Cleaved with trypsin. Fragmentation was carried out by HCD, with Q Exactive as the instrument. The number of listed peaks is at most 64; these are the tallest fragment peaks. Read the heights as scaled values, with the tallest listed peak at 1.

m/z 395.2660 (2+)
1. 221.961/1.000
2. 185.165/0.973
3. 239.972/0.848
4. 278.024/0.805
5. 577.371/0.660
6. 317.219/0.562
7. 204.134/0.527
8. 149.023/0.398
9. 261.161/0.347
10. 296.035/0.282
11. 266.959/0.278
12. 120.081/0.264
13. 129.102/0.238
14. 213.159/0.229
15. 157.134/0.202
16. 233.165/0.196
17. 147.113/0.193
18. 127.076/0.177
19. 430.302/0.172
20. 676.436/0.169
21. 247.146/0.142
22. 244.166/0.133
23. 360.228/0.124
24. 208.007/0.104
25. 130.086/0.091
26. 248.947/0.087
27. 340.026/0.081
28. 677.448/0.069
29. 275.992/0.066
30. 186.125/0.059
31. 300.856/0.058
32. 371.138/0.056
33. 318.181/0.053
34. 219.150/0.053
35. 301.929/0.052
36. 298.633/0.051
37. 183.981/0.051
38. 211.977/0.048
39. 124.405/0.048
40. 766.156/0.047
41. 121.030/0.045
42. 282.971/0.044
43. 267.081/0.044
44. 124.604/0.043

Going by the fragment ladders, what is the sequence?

The neutral mass of the precursor (m/z 395.2660, 2+) is 788.517 Da.

Reading from the C-terminal end, the y series starts at water plus a proton (19.018):
y1 147.113: +128.095 = K
y2 204.134: +57.021 = G
y3 317.219: +113.085 = L/I
y4 430.302: +113.083 = L/I
y5 577.371: +147.069 = F
y6 676.436: +99.065 = V
From the end of the y ladder to the whole peptide (MH+): 113.09 = L/I

b series, N-terminal residue first, counted from a proton (1.007):
b2 213.159: +212.152 = perhaps L/I + V (order unknown)
b3 360.228: +147.069 = F

The match is the peptide IVFLLGK. Its calculated mass is 788.516 Da. Caveat: nothing in these steps tells L from I.

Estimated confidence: high, 98%
Peaks accounted for: 185.165 a2, 577.371 y5, 317.219 y3, 204.134 y2, 120.081 imm. F, 129.102 y1-H2O, 213.159 b2, 147.113 y1, 430.302 y4, 676.436 y6, 360.228 b3, 130.086 y1-NH3, 186.125 y2-H2O